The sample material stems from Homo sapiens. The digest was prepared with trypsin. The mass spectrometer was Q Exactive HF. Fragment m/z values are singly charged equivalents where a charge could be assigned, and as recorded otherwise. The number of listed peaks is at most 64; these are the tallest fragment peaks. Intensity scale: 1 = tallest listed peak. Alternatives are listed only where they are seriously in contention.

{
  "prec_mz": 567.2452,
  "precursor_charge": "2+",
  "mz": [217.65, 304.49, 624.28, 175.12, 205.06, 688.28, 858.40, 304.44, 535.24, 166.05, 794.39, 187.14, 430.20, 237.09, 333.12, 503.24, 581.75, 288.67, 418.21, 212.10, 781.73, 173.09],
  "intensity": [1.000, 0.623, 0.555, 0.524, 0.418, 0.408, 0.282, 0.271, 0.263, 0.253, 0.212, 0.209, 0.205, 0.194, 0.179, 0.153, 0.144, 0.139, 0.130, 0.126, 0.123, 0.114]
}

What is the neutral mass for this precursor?
1132.476 Da, found by subtracting 1.00728 from the m/z and multiplying the difference by 2.

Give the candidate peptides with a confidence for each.
M(+15.99)GAGLGHGM(+15.99)DR
Posterior probability: 99%

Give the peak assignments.
175.12 y1
688.28 y6
858.40 y8
205.06 b2
333.12 b4
430.20 y4-CH4SO
624.28 y6-CH4SO
212.10 b3-CH4SO
535.24 p-CH4SO(2+)

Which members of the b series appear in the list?
b2 and b4.